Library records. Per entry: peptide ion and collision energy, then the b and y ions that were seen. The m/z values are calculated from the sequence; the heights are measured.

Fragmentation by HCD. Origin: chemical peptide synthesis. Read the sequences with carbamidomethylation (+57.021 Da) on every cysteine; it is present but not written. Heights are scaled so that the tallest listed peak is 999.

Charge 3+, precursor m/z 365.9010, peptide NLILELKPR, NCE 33
136.589 24 y2++
175.119 425 y1
228.134 44 b2
257.179 116 y4++
272.172 999 y2
321.700 76 y5++
378.242 523 y6++
400.267 354 y3
434.784 70 y7++
513.351 809 y4
642.393 893 y5
755.477 358 y6

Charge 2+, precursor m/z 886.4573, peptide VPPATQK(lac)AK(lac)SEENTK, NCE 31
147.113 155 y1
197.128 215 b2
248.160 115 y2
362.203 40 y3
365.218 46 b4
466.266 17 b5
491.246 29 y4
594.325 89 b6
707.321 177 y6
788.397 174 y13++
794.441 29 b7
836.923 999 y14++
907.437 86 y7
978.474 130 y8
1065.594 28 b9
1178.590 72 y9
1407.696 128 y11
1575.786 351 y13

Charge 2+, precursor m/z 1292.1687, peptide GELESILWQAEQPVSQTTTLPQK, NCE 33
147.113 32 y1
187.071 104 b2
275.171 62 y2
300.155 194 b3
372.224 999 y3
429.198 73 b4
485.308 157 y4
516.230 103 b5
586.356 77 y5
629.314 162 b6
687.404 104 y6
742.398 103 b7
788.451 94 y7
828.434 75 y15++
916.510 47 y8
921.473 27 y16++
928.477 71 b8
1003.542 181 y9
1056.536 35 b9
1127.573 47 b10
1199.663 479 y11
1256.616 26 b11
1327.722 84 y12
1456.764 140 y13
1527.801 148 y14
1655.860 101 y15
1841.939 82 y16

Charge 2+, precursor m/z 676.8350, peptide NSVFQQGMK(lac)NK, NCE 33
147.113 143 y1
202.082 482 b2
261.156 274 y2
301.151 681 b3
448.219 47 b4
453.229 17 y7++
461.272 370 y3
526.763 18 y8++
576.278 20 b5
592.312 127 y4
619.814 9 y10++
649.334 590 y5
761.358 101 b7
777.392 341 y6
892.398 13 b8
905.451 260 y7
1052.519 999 y8
1151.588 207 y9
1238.620 26 y10

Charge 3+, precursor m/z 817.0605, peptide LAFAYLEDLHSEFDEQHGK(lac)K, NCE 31
147.113 229 y1
185.128 999 b2
332.197 173 b3
347.229 94 y2
403.234 23 b4
404.250 267 y3
541.309 44 y4
566.297 75 b5
669.368 36 y5
679.381 18 b6
707.323 194 y11++
763.865 118 y12++
798.410 295 y6
885.900 45 y14++
913.437 35 y7
923.451 58 b8
942.442 300 y15++
1023.974 199 y16++
1036.535 32 b9
1059.492 216 y17++
1060.506 139 y8
1133.027 72 y18++
1168.545 74 y19++
1276.580 122 y10
1389.668 22 b12
1413.639 37 y11
1526.723 24 y12
1770.793 5 y14

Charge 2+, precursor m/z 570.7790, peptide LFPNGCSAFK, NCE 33
147.113 397 y1
261.160 153 b2
294.181 130 y2
440.703 967 y8++
514.237 93 y9++
612.281 109 y5
669.302 370 y6
783.345 653 y7
880.398 999 y8

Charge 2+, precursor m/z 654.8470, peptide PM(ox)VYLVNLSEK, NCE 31
147.113 196 y1
245.095 999 b2
276.155 141 y2
344.164 383 b3
363.187 247 y3
476.271 91 y4
507.227 125 b4
590.314 269 y5
606.321 11 y10++
620.311 155 b5
689.383 220 y6
719.380 75 b6
802.467 339 y7
833.423 66 b7
946.507 33 b8
965.530 452 y8
1064.599 411 y9
1211.634 73 y10

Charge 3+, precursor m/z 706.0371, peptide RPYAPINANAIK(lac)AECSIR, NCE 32
175.119 859 y1
254.161 221 b2
288.203 103 y2
293.161 174 b5++
349.703 39 b6++
375.235 306 y3
406.724 445 b7++
417.224 142 b3
442.243 453 b8++
488.262 598 b4
499.264 420 b9++
534.783 999 b10++
560.295 45 y9++
698.398 623 b6
735.345 56 y6
812.441 593 b7
814.925 61 y14++
883.478 413 b8
997.521 200 b9
1068.558 568 b10
1181.643 558 b11
1233.626 28 y10
1381.759 13 b12
1581.838 42 b14